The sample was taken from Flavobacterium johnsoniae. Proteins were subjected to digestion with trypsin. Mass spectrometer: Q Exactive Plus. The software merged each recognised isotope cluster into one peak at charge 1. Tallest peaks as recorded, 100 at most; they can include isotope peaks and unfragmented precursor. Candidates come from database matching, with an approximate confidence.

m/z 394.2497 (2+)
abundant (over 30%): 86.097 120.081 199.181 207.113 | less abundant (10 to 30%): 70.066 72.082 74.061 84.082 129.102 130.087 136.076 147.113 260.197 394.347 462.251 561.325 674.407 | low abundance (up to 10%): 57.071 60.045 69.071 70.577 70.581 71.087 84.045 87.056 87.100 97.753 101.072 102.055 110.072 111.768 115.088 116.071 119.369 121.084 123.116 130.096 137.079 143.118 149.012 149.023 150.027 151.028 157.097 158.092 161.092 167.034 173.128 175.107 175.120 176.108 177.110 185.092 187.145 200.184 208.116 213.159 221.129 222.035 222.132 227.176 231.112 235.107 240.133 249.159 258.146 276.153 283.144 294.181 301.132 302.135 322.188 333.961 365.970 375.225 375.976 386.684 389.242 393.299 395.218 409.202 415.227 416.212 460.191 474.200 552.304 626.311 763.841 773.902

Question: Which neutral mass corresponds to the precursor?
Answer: Neutral mass: 786.485 Da; formula: (m/z − 1.00728) × 2.

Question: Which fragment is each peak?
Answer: 147.113 y1, 260.197 y2, 375.225 y3, 561.325 y5, 674.407 y6, 227.176 b2, 129.102 y1-18, 130.087 y1-17, 199.181 a2, 213.159 int IV, 302.135 int VSD, 60.045 S immonium, 72.082 V immonium, 84.082 K-17 immonium, 86.097 L/I immonium, 87.100 L/I immonium iso1, 200.184 a2 iso1

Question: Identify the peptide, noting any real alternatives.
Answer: IIVSDLK
Estimated confidence: 99%

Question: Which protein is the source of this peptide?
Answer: alpha-L-rhamnosidase (Fjoh_4080, A5FCI1), residues 25 to 31.

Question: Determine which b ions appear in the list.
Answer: b2.

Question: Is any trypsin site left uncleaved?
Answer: It has none.

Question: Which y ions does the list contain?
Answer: y1, y2, y3, y5 and y6.